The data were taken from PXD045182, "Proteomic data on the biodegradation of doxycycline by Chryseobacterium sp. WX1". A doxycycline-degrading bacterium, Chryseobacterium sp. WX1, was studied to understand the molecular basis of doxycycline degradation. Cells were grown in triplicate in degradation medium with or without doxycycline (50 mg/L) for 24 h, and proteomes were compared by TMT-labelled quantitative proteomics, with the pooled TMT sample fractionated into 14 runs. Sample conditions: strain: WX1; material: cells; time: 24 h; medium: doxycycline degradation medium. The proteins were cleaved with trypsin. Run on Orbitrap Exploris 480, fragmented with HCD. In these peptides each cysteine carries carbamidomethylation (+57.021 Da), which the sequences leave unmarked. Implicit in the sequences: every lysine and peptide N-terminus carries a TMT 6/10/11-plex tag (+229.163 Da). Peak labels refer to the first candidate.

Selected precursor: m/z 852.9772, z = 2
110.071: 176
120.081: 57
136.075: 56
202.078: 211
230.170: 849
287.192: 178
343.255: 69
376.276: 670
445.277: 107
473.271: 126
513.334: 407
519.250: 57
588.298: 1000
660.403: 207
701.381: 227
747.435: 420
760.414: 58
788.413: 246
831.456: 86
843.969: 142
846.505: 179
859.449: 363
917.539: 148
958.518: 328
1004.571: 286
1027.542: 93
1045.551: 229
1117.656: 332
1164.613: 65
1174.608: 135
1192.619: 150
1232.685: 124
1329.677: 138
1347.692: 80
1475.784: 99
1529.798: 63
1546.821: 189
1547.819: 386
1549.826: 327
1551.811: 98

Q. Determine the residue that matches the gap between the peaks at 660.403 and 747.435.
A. gap=87.032; residue=serine (S); residue mass=87.032

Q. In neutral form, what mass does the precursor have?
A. The value is 1703.940 Da, the product of (m/z − 1.00728) and 2.

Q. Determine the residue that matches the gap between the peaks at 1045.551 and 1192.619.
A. For a gap of 147.068, the match is phenylalanine (F), with residue mass 147.068.

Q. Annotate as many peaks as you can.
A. 110.071 [imm H], 120.081 [imm F], 230.170 [cleaved tag], 287.192 [b_1], 376.276 [y_1], 445.277 [a_2], 473.271 [b_2], 513.334 [y_2], 588.298 [b_3], 660.403 [y_3], 701.381 [b_4], 747.435 [y_4], 760.414 [a_5], 788.413 [b_5], 831.456 [a_6], 843.969 [precursor-H2O 2+], 846.505 [y_5], 859.449 [b_6], 917.539 [y_6], 958.518 [b_7], 1004.571 [y_7], 1027.542 [b_8-H2O], 1045.551 [b_8], 1117.656 [y_8], 1174.608 [b_9-H2O], 1192.619 [b_9], 1232.685 [y_9], 1329.677 [b_10]

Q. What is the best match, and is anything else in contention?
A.
1. GWDISAVSFHK [99%]

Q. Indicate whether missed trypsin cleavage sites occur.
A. None present.

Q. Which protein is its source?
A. Enoyl-[acyl-carrier-protein] reductase [NADH] (EG352_01760, A0A1Z3VZE7, Chryseobacterium indologenes), residues 117 to 127 (shared; other genes: 3).

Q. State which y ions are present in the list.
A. y1, y2, y3, y4, y5, y6, y7, y8 and y9.